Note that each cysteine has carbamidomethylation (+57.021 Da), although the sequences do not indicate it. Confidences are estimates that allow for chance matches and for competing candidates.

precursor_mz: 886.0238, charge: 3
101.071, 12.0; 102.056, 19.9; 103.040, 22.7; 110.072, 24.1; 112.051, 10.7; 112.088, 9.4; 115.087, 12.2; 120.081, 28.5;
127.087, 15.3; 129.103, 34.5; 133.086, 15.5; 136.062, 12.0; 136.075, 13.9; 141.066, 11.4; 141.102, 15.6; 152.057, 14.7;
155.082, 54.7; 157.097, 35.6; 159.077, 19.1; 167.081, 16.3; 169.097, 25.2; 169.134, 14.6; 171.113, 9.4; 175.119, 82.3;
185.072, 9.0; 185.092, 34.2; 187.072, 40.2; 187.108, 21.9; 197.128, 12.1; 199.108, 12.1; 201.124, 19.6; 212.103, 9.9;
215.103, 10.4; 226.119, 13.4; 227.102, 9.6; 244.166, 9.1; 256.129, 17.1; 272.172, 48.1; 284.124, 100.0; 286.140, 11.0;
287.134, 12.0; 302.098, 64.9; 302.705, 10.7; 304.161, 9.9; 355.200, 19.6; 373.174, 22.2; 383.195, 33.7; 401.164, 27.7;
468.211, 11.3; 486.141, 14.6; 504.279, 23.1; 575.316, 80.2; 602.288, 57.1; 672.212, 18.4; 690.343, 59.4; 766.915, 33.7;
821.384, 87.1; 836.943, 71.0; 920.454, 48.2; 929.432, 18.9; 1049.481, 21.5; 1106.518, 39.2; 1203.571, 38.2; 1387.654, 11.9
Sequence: GEDVVDS(ph)DGEGEPSPGEVMDASLER
P(correct): 60%
Alternative assignments: GEDVVDSDGEGEPS(ph)PGEVMDASLER (35%)
These differ only in where the modification sits.
Organism: Neurospora crassa
Peak assignments under the best match: y(1) 175.119, y(2) 304.161, y(4) 504.279, y(5) 575.316, y(6) 690.343, y(7) 821.384, y(8) 920.454, y(10) 1106.518, y(11) 1203.571, y(11)++ 602.288, y(13) 1387.654, b(2) 187.072, b(3) 302.098, b(4) 401.164, y(2)-NH3 287.134, a(2) 159.077, a(4) 373.174, int(PG-CO) 127.087, int(PG) 155.082, int(PS-CO) 157.097, int(PS-H2O) 167.081, int(PS) 185.092, int(DV-CO) 187.108, int(EP-CO) 199.108, int(SL) 201.124, int(DV) 215.103, int(EP) 227.102, int(GEP) 284.124, int(GEV) 286.140, int(PGEV) 383.195, int(PSPGE) 468.211, imm(E) 102.056, imm(R-NH3) 112.088

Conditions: Species sampled: Neurospora crassa. Experimental condition: strain: FGSC 2489; genotype: wild type; medium: Vogel's salts, pre-grown on 2% sucrose; treatment: glucomannodextrins; dose: 2 mM; time: 2 minute; extract: IMAC phosphopeptide enrichment. The proteins underwent trypsin digestion. Spectra were acquired on Q Exactive.